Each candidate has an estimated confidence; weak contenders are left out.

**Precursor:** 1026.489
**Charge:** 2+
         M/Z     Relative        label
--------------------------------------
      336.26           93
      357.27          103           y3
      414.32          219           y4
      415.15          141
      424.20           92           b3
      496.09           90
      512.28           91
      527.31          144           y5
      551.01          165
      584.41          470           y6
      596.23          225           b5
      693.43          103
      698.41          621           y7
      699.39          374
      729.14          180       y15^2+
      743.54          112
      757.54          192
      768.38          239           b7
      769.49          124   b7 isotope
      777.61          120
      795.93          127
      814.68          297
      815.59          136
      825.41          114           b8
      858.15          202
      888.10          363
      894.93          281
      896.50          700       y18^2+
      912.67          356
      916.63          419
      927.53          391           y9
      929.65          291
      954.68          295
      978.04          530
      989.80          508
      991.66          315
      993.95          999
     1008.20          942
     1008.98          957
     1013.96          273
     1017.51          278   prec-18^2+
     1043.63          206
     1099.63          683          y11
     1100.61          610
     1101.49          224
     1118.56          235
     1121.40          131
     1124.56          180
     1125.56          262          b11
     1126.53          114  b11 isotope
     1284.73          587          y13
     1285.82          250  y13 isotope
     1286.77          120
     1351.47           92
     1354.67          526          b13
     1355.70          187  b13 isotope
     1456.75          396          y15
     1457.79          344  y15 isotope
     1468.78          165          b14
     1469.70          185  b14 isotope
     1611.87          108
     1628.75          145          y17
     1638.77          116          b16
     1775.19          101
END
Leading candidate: FLYGDGN[Deamidated]GKGDNDNGLGPLK
Confidence: very high, 98%
Mods: deamidation on N7; Molecular formula: C89H134N24O32; Taxon: Saccharomyces cerevisiae; Neutral mass: 2050.963 Da; Residues whose order the peaks leave open: F1-L2, G4-D5, G6-N7, G10-D11, N12-D13, P18-K20

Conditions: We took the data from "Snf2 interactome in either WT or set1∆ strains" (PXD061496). The sample under study is from Saccharomyces cerevisiae. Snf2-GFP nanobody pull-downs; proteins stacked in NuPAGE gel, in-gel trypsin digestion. Experimental condition: material: Snf2-GFP affinity purification; extract: GFP nanobody pull-down, in-gel trypsin digest. The proteins were cleaved with trypsin. Mass spectrometer: Orbitrap Fusion. Fragment tolerance: 0.5 m/z.